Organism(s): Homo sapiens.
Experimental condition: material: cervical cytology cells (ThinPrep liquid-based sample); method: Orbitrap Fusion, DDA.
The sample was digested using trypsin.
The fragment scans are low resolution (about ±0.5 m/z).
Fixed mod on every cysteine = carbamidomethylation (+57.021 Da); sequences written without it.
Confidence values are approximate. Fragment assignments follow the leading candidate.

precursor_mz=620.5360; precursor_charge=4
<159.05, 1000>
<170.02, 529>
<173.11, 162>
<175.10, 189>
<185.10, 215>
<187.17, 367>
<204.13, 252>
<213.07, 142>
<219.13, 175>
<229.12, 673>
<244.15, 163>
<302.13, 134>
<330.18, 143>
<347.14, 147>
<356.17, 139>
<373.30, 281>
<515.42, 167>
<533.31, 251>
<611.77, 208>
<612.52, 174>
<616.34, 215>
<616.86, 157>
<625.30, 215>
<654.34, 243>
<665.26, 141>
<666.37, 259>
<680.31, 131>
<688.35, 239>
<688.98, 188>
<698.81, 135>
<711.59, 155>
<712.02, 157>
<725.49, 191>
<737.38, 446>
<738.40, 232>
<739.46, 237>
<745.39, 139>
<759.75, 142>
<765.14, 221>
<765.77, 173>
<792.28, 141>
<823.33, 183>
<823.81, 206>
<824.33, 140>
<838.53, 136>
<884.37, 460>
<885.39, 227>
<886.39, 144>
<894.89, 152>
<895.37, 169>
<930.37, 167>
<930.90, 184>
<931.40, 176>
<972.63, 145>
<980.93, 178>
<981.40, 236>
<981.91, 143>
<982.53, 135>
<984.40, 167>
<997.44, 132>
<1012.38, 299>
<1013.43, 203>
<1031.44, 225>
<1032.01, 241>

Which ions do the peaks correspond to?
175.10 → y(1)+
373.30 → y(3)+
187.17 → y(3)++
533.31 → y(4)+
680.31 → y(5)+
737.38 → y(6)+
884.37 → y(7)+
997.44 → y(8)+
698.81 → y(11)++
895.37 → y(14)++
981.40 → y(16)++
1031.44 → y(17)++
347.14 → b(2)+
616.34 → precursor-H2O++++
159.05 → Imm-W
738.40 → y(6)+ isotope
885.39 → y(7)+ isotope

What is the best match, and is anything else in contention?
WCATTANYDRDKLFGFCPTR (99%)